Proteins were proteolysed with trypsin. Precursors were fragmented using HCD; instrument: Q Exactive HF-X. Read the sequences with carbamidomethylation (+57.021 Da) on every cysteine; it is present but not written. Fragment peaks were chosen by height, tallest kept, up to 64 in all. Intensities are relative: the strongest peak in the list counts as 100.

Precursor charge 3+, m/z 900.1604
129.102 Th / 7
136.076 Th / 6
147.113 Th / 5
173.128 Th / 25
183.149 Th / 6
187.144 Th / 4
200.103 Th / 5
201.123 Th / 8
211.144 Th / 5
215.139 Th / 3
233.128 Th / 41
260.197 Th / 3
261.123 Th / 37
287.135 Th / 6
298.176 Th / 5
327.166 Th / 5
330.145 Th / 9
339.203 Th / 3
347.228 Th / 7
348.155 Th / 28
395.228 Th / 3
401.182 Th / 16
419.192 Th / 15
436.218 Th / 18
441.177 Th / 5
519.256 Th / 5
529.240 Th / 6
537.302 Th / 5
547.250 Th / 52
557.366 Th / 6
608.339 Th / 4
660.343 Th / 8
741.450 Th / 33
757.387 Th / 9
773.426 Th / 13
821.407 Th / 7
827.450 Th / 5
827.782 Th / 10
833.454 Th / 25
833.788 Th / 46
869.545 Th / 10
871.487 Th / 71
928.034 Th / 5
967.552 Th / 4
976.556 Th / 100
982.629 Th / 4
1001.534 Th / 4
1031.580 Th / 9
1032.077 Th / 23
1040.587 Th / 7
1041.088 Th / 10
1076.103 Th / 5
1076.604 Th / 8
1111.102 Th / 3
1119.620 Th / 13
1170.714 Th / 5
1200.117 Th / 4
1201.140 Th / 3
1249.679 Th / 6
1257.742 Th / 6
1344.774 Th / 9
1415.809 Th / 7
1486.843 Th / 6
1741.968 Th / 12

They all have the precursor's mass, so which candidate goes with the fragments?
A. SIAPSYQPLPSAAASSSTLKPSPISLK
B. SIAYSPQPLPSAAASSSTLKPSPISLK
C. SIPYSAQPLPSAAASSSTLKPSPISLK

Choose C, SIPYSAQPLPSAAASSSTLKPSPISLK. Matched fragment ions of the b and y series: 19 for A, 19 for B and 22 for C.

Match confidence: 99%
Assigned peaks: y1 (147.11), y2 (260.20), y3 (347.23), y5 (557.37), y7 (741.45), y8 (869.55), y9 (982.63), y11 (1170.71), y12 (1257.74), y13 (1344.77), y14 (1415.81), y15 (1486.84), y18 (1741.97), y18 2+ (871.49), y19 2+ (928.03), y20 2+ (976.56), y21 2+ (1040.59), y22 2+ (1076.10), y23 2+ (1119.62), y25 2+ (1249.68), y25 3+ (833.45), b2 (201.12), b3 (298.18), y1-H2O (129.10), y20-H2O 2+ (967.55), y21-H2O 2+ (1031.58), y21-NH3 2+ (1032.08), y23-NH3 2+ (1111.10), a2 (173.13), int(IP-CO) (183.15), int(TL-CO) (187.14), int(AQ) (200.10), int(IP) (211.14), int(TL) (215.14), int(PY-CO) (233.13), int(PY) (261.12), int(SAQ) (287.14), int(PSAA) (327.17), int(PYS-H2O) (330.15), int(QPL) (339.20), int(PYS) (348.16), int(PLPS) (395.23), int(PYSA) (419.19), int(PLPSAA) (537.30), int(PYSAQ) (547.25), immonium Y (136.08), y25 3+ isotope (833.79), y21 2+ isotope (1041.09), y22 2+ isotope (1076.60)